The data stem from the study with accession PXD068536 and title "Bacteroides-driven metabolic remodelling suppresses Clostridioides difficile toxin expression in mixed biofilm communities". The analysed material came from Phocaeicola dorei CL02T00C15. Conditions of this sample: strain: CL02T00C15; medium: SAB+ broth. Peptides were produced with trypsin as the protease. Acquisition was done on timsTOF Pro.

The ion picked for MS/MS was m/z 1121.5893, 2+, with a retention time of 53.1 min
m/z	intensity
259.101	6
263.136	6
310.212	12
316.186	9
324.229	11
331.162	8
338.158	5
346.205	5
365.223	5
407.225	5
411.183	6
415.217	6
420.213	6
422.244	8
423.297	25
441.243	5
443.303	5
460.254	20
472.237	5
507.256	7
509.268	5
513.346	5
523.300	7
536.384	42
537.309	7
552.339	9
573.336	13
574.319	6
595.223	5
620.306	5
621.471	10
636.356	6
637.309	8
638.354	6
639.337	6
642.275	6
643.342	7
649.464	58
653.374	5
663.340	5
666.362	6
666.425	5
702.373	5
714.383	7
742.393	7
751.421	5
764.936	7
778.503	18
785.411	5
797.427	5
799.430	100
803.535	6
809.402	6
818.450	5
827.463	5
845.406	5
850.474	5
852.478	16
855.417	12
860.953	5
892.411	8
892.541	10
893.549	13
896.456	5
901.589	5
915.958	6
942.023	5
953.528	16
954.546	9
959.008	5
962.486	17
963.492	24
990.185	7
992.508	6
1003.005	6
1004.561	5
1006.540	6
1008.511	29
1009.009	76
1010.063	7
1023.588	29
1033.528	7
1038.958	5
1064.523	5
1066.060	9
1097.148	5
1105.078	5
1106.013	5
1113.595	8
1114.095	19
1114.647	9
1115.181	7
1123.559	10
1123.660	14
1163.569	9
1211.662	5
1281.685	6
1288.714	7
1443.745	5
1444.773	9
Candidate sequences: {"LLPVLIENMGEAYPELNAQK": 0.99}
Modifications: none
Formula: C101H164N24O31S
Source protein: Alanine--tRNA ligase (alaS, A0A5C6L766)
Order taken from the database: G10-E11, A18-K20
Annotation:
internal LPV	310.212
b3	324.229
y3	346.205
b4	423.297
y4	460.254
b5	536.384
internal PVLIE	552.339
y5	573.336
a6	621.471
b6	649.464
y6	702.373
b7	778.503
y7	799.430
y15-17^2	845.406
b8	892.541
y8	962.486
y18^2	1008.511
b9	1023.588
y9	1033.528
b13	1443.745